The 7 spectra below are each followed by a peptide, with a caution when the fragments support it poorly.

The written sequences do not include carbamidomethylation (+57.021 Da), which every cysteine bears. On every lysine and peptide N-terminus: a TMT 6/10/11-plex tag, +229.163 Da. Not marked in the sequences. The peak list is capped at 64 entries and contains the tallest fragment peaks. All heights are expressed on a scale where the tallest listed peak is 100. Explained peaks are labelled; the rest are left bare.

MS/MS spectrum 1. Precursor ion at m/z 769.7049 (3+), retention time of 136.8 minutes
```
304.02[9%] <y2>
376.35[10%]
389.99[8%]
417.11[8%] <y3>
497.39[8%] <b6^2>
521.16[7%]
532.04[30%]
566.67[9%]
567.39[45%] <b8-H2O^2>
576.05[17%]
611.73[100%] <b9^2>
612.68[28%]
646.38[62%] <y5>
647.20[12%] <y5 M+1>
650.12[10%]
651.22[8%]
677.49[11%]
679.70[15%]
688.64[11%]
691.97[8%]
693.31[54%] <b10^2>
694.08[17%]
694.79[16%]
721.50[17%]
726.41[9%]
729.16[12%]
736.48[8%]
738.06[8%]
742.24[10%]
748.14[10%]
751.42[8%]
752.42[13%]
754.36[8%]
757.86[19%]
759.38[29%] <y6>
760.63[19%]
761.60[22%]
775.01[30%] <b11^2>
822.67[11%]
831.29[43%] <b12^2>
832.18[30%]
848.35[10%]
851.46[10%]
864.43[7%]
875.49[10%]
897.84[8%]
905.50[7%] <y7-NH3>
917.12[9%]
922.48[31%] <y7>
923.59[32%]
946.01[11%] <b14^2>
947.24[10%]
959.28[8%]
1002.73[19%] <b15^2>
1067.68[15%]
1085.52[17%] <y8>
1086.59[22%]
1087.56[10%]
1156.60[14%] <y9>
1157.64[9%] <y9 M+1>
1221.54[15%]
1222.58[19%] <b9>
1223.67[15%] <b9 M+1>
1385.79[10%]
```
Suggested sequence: EYQLN[+0.9840]DSAAYYLNDLER (65%); alternatively EYQ[+0.9840]LNDSAAYYLNDLER (30%)

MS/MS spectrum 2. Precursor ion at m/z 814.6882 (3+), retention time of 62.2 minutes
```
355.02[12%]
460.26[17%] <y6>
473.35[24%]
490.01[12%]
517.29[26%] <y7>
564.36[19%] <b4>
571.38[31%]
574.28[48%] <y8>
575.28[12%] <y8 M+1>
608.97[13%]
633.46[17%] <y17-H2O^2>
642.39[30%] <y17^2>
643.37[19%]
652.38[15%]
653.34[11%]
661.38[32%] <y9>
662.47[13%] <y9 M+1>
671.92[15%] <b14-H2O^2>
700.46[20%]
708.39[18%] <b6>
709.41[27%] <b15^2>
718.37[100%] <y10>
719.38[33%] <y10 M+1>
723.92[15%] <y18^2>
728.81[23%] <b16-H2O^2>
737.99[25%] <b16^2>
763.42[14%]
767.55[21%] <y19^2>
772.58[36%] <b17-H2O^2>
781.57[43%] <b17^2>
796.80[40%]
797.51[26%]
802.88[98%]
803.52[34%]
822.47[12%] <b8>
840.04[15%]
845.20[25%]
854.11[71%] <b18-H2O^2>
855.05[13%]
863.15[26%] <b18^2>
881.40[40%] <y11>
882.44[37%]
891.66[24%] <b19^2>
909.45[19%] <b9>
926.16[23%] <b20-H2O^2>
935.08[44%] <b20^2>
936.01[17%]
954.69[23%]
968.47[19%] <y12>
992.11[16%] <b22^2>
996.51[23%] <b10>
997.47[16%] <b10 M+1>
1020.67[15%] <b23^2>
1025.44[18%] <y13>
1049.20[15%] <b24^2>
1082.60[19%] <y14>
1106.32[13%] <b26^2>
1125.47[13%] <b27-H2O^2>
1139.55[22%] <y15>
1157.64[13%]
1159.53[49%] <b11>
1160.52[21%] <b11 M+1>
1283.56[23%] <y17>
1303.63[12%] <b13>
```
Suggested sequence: GGGYGSGGSSYGSGGGSYGSGGGGGGGR (99%)
Mods: only the fixed ones | Monoisotopic mass: 2441.0431 Da

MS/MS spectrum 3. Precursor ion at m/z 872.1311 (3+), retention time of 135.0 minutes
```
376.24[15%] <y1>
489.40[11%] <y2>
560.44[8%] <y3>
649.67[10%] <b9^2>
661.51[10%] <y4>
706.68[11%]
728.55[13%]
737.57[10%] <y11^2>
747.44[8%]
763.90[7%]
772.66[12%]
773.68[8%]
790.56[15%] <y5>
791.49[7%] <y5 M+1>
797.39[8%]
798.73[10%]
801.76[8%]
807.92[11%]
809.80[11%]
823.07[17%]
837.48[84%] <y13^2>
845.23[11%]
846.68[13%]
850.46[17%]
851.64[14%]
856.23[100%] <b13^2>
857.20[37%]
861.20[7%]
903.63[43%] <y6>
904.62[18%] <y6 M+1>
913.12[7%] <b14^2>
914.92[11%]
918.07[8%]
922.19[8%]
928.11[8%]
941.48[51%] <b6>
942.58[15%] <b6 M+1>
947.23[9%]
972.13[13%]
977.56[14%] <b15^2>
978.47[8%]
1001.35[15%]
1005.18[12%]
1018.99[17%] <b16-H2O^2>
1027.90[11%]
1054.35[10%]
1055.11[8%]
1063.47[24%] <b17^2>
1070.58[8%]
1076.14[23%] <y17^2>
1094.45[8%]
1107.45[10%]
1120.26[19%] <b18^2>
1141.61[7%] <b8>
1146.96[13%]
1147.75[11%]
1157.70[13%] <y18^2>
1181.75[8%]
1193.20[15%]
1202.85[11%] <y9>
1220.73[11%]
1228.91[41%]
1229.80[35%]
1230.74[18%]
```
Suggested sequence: AYTNFDAERDALN[+0.9840]IETAIK (98%)
Mods: deamidation on N13 | Monoisotopic mass: 2613.3692 Da

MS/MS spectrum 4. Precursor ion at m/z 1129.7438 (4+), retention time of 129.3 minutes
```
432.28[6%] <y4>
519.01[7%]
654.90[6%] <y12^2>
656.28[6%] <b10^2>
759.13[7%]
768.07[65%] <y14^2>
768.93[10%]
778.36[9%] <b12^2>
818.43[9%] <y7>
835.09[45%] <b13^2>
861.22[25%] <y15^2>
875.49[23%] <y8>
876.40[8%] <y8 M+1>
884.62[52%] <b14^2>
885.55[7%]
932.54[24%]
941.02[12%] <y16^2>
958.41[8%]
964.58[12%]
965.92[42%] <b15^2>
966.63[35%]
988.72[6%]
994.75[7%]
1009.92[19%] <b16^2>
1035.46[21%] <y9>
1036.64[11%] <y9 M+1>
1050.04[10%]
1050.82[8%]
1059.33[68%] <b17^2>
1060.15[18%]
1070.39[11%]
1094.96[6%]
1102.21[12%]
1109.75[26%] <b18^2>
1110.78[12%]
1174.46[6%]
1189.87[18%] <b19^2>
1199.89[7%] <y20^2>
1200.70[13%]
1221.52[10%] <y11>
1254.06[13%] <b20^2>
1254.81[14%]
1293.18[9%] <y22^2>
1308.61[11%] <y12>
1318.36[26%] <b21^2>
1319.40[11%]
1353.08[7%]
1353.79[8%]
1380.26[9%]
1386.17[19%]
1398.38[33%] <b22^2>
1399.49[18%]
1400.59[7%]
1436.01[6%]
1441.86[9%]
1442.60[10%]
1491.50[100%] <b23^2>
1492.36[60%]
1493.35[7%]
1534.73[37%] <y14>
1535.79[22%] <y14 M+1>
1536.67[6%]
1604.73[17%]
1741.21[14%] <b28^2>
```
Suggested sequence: WTPPQDSGGREDIVYSVTCEQCWPESGECGPCEASVR isolated at M+1 (50%); alternatively WTPPQDSGGREDIVYSVTCEQ[+0.9840]CWPESGECGPCEASVR (35%); alternatively something else (15%)

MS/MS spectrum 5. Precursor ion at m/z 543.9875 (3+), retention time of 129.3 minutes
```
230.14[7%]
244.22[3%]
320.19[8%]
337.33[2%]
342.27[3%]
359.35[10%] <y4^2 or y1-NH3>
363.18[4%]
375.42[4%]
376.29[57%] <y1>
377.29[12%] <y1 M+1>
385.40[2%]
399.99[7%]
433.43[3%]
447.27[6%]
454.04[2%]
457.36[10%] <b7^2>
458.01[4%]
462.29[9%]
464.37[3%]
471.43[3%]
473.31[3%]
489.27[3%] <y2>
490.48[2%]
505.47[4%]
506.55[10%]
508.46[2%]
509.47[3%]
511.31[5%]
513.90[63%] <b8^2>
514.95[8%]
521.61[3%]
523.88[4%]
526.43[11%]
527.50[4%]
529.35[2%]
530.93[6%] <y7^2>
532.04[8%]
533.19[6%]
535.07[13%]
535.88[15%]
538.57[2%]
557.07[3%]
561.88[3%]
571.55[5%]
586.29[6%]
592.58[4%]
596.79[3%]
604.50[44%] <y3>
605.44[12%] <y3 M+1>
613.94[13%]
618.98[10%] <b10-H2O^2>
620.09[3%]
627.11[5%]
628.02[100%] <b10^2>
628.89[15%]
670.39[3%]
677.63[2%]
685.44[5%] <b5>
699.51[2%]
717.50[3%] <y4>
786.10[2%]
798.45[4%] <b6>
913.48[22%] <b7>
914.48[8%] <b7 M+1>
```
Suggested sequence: VSGPDLDLN[+0.9840]LK (98%)
Mods: deamidation on N9 | Monoisotopic mass: 1628.9391 Da

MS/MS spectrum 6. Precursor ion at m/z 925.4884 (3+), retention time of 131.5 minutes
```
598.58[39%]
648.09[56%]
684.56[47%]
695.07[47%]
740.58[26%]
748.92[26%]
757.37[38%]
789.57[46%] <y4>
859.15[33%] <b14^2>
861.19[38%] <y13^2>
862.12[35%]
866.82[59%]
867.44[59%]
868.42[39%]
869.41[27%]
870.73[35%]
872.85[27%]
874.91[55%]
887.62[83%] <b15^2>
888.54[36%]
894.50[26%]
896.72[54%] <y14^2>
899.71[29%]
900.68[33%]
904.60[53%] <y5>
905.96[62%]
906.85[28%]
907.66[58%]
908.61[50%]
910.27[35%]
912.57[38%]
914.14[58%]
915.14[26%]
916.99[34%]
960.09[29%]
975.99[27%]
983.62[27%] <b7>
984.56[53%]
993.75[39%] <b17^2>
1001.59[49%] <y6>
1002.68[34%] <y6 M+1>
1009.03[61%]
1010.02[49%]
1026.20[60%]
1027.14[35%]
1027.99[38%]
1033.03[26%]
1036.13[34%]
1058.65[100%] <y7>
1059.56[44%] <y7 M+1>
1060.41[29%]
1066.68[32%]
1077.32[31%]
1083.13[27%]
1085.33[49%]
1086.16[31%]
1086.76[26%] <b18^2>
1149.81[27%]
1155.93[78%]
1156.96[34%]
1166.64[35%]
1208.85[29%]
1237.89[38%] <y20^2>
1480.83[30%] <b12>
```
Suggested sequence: AP[+15.9949]EVNLNAPDVDVHGPDWNLK (70%); alternatively something else (30%)

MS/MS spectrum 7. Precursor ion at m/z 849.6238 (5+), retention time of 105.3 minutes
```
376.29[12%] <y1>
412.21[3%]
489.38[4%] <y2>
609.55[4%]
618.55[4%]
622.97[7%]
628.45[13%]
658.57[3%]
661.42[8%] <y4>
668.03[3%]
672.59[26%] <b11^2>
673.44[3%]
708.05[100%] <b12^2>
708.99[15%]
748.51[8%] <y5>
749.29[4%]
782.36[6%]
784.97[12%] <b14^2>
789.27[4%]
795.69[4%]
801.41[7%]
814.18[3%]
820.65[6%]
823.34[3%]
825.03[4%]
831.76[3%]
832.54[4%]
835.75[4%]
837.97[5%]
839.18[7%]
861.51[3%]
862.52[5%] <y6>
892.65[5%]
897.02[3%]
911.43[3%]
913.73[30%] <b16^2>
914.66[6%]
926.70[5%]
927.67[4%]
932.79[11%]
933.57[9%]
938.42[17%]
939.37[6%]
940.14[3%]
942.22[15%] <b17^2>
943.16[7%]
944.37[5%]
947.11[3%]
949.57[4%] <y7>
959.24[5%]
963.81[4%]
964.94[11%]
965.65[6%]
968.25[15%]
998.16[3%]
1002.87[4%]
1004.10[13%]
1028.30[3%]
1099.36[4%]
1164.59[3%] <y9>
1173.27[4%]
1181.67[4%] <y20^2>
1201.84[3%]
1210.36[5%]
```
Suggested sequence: STRPGSSDINVAPGEQGPDQEETNTLVANTSNSN[+0.9840]GLK (85%); alternatively something else (15%)
Mods: deamidation on N34 | Monoisotopic mass: 4243.0882 Da

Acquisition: Species sampled: Homo sapiens. The peptides result from digestion with trypsin. The fragmentation method was CID, and the measurements were made on Orbitrap Fusion. Fragment tolerance: 0.5 m/z.